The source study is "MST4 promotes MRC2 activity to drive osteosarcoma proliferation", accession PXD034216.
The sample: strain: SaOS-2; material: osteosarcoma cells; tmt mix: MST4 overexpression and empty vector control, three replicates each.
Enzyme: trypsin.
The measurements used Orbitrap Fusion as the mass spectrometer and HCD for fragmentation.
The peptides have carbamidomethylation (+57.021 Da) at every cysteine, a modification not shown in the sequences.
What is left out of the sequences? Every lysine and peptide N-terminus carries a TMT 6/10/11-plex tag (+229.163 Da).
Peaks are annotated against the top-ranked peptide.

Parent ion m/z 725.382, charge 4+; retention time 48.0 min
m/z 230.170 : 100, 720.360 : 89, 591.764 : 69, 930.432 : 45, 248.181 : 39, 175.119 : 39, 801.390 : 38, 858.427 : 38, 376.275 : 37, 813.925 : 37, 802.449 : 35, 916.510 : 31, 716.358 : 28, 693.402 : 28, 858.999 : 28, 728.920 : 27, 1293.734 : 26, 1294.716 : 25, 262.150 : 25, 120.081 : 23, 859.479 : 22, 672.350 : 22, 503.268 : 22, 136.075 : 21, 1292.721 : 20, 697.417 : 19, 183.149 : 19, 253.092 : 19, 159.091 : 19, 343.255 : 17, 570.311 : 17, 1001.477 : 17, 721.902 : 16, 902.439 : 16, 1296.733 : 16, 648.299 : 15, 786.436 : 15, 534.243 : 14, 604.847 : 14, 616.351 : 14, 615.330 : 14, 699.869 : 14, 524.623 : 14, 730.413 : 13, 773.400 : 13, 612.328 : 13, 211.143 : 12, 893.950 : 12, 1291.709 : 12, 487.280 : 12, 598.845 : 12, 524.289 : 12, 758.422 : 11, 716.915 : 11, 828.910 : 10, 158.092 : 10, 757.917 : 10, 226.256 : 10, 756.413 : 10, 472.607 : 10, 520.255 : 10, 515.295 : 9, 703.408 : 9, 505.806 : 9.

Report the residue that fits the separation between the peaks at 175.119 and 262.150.
Difference 87.031, in line with serine (S) (residue mass 87.032).

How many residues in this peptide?
It contains 23 residues.

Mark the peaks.
175.119 [y1] | 262.150 [y2] | 648.299 [y5] | 858.427 [y7] | 693.402 [y10^2+] | 728.920 [y11^2+] | 802.449 [y12^2+] | 858.999 [y13^2+] | 916.510 [y14^2+] | 487.280 [b3] | 615.330 [b5] | 672.350 [b6] | 801.390 [b7] | 930.432 [b8] | 534.243 [b9^2+] | 591.764 [b10^2+] | 158.092 [y1-17] | 773.400 [a7] | 902.439 [a8] | 120.081 [immonium F] | 230.170 [tag ion]

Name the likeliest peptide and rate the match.
AEGGAGEEHDLFAGLKPLEQESR
Match probability: 0.99

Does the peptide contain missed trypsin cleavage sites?
None.

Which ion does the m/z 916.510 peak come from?
m/z 916.510 is y14^2+: the last 14 residues (DLFAGLKPLEQESR), charge 2+.

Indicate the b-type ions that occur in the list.
b3, b5, b6, b7, b8, b9 and b10.